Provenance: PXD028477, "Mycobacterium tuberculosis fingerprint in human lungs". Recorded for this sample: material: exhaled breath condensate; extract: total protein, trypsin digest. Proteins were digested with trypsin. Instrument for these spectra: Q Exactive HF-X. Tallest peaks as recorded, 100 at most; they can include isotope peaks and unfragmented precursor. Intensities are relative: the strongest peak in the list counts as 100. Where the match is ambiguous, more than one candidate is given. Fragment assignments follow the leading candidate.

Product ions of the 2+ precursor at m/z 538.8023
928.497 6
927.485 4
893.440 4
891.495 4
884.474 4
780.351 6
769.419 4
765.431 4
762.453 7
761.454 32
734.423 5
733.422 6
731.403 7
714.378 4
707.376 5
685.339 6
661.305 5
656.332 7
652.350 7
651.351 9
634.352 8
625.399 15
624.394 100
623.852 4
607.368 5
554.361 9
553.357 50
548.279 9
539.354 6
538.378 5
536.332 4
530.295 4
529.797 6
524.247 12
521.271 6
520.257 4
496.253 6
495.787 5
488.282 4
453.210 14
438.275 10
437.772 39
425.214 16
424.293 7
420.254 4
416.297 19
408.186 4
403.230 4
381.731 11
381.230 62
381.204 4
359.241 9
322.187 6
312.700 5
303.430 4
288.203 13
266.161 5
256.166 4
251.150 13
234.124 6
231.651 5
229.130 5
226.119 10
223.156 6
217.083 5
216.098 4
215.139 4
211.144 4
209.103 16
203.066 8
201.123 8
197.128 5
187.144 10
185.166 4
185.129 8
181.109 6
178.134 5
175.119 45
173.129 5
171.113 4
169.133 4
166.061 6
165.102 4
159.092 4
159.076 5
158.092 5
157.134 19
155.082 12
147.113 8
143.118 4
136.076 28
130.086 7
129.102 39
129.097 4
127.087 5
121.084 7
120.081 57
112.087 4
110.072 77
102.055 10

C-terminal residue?
Arginine (R)

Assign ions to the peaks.
ion	m/z
y5	624.394
imm H	110.072
y6++	381.230
y4	553.357
y1	175.119
y7++	437.772
y6	761.454
y3	416.297
a4	425.214
HA internal	209.103
y5 13C	625.399
b4	453.210
LH internal	251.150
y2	288.203
b5	524.247
y6++ 13C	381.731
y7++ 13C	438.275
y4 13C	554.361
b2	203.066
y6 13C	762.453
LH-CO internal	223.156
precursor-H2O++	529.797
a5	496.253
LHA internal	322.187
HA-CO internal	181.109
y5-NH3	607.368
b6	661.305
y1-NH3	158.092
HK internal	266.161
y5++	312.700
imm R-NH3	112.087
precursor-H2O++ 13C	530.295
b8-H2O	884.474
y4-NH3	536.332

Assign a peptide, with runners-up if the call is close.
SDLHAHKLR - very high